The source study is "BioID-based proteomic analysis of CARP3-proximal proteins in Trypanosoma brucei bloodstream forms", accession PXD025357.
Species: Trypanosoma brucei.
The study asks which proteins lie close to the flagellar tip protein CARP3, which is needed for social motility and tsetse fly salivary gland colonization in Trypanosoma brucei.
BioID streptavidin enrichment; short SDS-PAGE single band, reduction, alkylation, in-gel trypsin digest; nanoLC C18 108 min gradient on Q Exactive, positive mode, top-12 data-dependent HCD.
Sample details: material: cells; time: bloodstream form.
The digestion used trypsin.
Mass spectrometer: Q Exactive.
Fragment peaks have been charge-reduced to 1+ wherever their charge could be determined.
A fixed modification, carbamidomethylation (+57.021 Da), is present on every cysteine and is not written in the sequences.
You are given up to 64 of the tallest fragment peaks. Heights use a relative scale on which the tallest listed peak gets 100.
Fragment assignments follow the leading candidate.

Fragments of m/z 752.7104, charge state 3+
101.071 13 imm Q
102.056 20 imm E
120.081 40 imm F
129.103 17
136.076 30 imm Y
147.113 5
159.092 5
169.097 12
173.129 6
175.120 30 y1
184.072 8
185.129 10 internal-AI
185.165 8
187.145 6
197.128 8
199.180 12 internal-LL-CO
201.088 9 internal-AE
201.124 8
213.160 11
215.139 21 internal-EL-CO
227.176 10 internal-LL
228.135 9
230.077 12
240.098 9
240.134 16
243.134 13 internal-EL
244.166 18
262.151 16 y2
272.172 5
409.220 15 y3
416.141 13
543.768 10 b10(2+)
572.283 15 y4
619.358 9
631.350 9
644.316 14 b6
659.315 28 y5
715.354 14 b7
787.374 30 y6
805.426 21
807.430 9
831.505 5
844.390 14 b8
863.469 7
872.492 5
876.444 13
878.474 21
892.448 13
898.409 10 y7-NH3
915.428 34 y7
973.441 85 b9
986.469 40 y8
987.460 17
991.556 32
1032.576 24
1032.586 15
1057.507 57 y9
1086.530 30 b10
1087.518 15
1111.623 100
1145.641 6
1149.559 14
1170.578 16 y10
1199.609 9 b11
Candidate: GRDMAIAEELLAAQQSYFSR [firm]
Mods: none | Molecular formula: C97H154N28O32S | Precursor error: +3.9 ppm | Bonds covered: 14 of 19 | Species: Trypanosoma brucei | Measured neutral mass: 2255.109 Da